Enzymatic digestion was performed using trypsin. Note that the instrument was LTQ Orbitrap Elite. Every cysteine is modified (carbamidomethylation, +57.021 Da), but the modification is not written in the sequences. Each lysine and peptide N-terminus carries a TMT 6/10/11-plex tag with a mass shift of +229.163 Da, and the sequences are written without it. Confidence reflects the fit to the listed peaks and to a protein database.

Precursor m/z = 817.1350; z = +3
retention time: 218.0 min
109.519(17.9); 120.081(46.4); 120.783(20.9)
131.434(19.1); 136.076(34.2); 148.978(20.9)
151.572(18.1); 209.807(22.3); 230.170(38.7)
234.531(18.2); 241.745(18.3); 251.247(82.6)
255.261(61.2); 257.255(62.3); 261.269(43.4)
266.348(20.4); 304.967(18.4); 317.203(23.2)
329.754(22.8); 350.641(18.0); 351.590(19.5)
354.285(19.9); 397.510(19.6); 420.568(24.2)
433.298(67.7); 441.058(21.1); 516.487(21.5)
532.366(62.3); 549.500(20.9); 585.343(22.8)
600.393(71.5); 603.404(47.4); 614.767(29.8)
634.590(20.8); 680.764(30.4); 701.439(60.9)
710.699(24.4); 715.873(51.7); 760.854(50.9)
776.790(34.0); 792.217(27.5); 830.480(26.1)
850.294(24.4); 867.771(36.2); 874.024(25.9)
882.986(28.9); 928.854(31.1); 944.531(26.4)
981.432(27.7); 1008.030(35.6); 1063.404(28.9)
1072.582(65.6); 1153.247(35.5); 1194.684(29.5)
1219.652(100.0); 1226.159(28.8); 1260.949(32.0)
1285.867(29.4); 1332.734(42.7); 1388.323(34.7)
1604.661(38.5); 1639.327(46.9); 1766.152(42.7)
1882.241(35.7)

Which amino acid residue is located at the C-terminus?
It is lysine (K).

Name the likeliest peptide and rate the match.
SGIITENQFICGLALAVGK (secure, 99%)

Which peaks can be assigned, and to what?
120.081  Imm-F
230.170  intact tag
317.203  b1
433.298  y2
532.366  y3
600.393  b4
603.404  y4
701.439  b5
830.480  b6
944.531  b7
1072.582  b8
1219.652  b9
1332.734  b10

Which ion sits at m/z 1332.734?
The ion observed at m/z 1332.734 is b10. It represents the first 10 residues (SGIITENQFI), charge 1+.

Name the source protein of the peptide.
Uncharacterized protein (MGAL_10B048345, A0A8B6EE40), residues 463 to 481.

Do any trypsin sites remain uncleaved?
Missed cleavages: none.

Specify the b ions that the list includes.
b1, b4, b5, b6, b7, b8, b9 and b10.